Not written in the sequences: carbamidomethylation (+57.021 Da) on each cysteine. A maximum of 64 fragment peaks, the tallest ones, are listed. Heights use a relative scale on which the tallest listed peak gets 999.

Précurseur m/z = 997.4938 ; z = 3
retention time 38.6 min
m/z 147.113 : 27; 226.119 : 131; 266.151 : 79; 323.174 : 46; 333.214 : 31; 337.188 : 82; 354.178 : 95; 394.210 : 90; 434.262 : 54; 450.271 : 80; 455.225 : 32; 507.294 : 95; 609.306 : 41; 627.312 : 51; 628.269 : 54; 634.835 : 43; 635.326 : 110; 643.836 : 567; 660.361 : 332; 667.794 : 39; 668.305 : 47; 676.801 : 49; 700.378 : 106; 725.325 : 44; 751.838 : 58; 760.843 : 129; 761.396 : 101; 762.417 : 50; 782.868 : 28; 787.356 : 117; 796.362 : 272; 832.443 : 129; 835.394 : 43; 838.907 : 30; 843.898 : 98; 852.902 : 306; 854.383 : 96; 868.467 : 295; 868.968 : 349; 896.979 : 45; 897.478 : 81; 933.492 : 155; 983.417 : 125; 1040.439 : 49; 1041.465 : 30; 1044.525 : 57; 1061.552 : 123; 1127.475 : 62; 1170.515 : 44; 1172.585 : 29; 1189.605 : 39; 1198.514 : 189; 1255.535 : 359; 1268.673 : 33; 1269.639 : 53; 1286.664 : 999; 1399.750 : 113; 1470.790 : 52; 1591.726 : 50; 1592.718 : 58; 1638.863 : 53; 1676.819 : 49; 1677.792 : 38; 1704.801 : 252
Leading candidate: GEGDRGGGPAEGSAGPPAALPQQTATPETSVK
Confidence in the match: almost certain, 99%
Competing matches: none in contention
Theoretical neutral mass: 2989.4377 Da | Cleavages seen: 19 of 31 | Taxon: Homo sapiens | Neutral mass: 2989.460 Da | Residues whose order the peaks leave open: G1-A10, A25-T26, P27-E28, S30-V31
Ion assignments: 147.113 = y1, 333.214 = y3, 434.262 = y4, 660.361 = y6, 832.443 = y8, 933.492 = y9, 1061.552 = y10, 1189.605 = y11, 1286.664 = y12, 643.836 = y12(2+), 1399.750 = y13, 700.378 = y13(2+), 1470.790 = y14, 1638.863 = y16, 868.467 = y17(2+), 896.979 = y18(2+), 854.383 = b10, 983.417 = b11, 1040.439 = b12, 1127.475 = b13, 1198.514 = b14, 1255.535 = b15, 628.269 = b15(2+), 676.801 = b16(2+), 725.325 = b17(2+), 760.843 = b18(2+), 1591.726 = b19, 796.362 = b19(2+), 1704.801 = b20, 852.902 = b20(2+), 1044.525 = y10-NH3, 1172.585 = y11-NH3, 1269.639 = y12-NH3, 634.835 = y12-H2O(2+), 635.326 = y12-NH3(2+), 762.417 = y15-H2O(2+), 667.794 = b16-H2O(2+), 751.838 = b18-H2O(2+), 787.356 = b19-H2O(2+), 843.898 = b20-H2O(2+), 1170.515 = a14, 226.119 = int. PQ, 266.151 = int. PPA, 323.174 = int. AGPP, 337.188 = int. PPAA, 354.178 = int. PQQ, 450.271 = int. PPAAL, 455.225 = int. PQQT, 627.312 = int. PQQTAT, 868.968 = y17(2+) iso1, 897.478 = y18(2+) iso1, 1592.718 = b19 iso1

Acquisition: The biological source of the sample is Homo sapiens. The proteins had been digested by trypsin. Fragmentation = HCD.